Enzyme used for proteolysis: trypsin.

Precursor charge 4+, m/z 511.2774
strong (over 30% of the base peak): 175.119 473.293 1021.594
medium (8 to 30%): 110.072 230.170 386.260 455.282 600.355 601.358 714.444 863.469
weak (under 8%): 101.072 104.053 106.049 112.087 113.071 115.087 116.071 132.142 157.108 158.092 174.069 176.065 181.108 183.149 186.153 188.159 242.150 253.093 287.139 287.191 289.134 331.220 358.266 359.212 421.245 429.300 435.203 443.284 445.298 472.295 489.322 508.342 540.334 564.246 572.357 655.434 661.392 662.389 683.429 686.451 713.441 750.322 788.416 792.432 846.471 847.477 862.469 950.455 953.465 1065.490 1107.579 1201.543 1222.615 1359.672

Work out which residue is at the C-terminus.
R (arginine).

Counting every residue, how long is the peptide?
It contains 13 residues.

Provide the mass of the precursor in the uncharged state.
It comes to 2041.080 Da, via (m/z − 1.00728) × 4.

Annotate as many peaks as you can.
y1: 175.119
y3: 435.203
y4: 564.246
y5: 750.322
y6: 1107.579
y7: 1222.615
y8: 1359.672
b1: 287.191
b2: 386.260
b3: 473.293
b5: 683.429
y1-H2O: 157.108
y1-NH3: 158.092
y2-NH3: 287.139
b3-H2O: 455.282
a2: 358.266
a3: 445.298
a5: 655.434
internal DK[TMT6plex]WE: 788.416
immonium M: 104.053
immonium H: 110.072
immonium R-NH3: 112.087
tag ion: 230.170

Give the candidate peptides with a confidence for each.
[TMT6plex]-GVSPIHDK[TMT6plex]WEMER - near certain